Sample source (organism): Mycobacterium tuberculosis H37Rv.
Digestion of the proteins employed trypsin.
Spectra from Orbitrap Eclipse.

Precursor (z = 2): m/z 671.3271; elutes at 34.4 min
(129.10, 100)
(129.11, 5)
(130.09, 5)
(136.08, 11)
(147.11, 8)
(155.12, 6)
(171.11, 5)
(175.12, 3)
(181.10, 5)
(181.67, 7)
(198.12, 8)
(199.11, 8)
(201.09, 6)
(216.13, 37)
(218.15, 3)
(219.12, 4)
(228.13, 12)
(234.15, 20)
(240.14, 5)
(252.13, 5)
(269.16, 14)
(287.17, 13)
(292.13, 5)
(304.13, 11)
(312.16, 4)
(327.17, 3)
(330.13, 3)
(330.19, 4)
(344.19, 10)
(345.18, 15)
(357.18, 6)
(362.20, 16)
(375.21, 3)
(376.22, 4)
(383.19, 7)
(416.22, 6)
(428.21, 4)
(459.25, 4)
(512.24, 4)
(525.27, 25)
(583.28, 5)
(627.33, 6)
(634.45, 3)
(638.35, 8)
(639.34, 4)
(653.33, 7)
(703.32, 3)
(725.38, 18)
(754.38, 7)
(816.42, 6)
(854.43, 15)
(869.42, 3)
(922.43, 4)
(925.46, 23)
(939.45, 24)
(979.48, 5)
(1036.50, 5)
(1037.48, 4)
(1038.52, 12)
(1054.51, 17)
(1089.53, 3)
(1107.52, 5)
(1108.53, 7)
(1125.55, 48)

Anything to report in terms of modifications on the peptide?
Yes, modified as follows: oxidation on M3.

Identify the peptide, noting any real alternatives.
  VGM(+15.99)VGQTNYSAAK | 99%

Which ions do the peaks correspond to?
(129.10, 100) [a2]
(129.11, 5) [?]
(130.09, 5) [y1-NH3]
(136.08, 11) [imm. Y]
(147.11, 8) [y1]
(155.12, 6) [?]
(171.11, 5) [?]
(175.12, 3) [?]
(181.10, 5) [?]
(181.67, 7) [?]
(198.12, 8) [?]
(199.11, 8) [?]
(201.09, 6) [?]
(216.13, 37) [?]
(218.15, 3) [y2]
(219.12, 4) [?]
(228.13, 12) [?]
(234.15, 20) [?]
(240.14, 5) [b3-CH4SO]
(252.13, 5) [?]
(269.16, 14) [?]
(287.17, 13) [?]
(292.13, 5) [?]
(304.13, 11) [b3]
(312.16, 4) [?]
(327.17, 3) [y6(2+)]
(330.13, 3) [?]
(330.19, 4) [?]
(344.19, 10) [?]
(345.18, 15) [?]
(357.18, 6) [?]
(362.20, 16) [?]
(375.21, 3) [?]
(376.22, 4) [y4]
(383.19, 7) [?]
(416.22, 6) [?]
(428.21, 4) [?]
(459.25, 4) [?]
(512.24, 4) [?]
(525.27, 25) [?]
(583.28, 5) [?]
(627.33, 6) [?]
(634.45, 3) [?]
(638.35, 8) [?]
(639.34, 4) [?]
(653.33, 7) [y6]
(703.32, 3) [?]
(725.38, 18) [?]
(754.38, 7) [y7]
(816.42, 6) [?]
(854.43, 15) [?]
(869.42, 3) [?]
(922.43, 4) [y9-NH3]
(925.46, 23) [?]
(939.45, 24) [y9]
(979.48, 5) [?]
(1036.50, 5) [?]
(1037.48, 4) [?]
(1038.52, 12) [y10]
(1054.51, 17) [?]
(1089.53, 3) [?]
(1107.52, 5) [?]
(1108.53, 7) [?]
(1125.55, 48) [?]
Apparently also in the isolation window: SKAEAESLYQSK (2+), giving 216.13 -> b2 | 234.15 -> y2 | 287.17 -> b3 | 362.20 -> y3 | 416.22 -> b4 | 525.27 -> y4 | 638.35 -> y5 | 725.38 -> y6 | 854.43 -> y7 | 925.46 -> y8 | 979.48 -> b9 | 1054.51 -> y9 | 1125.55 -> y10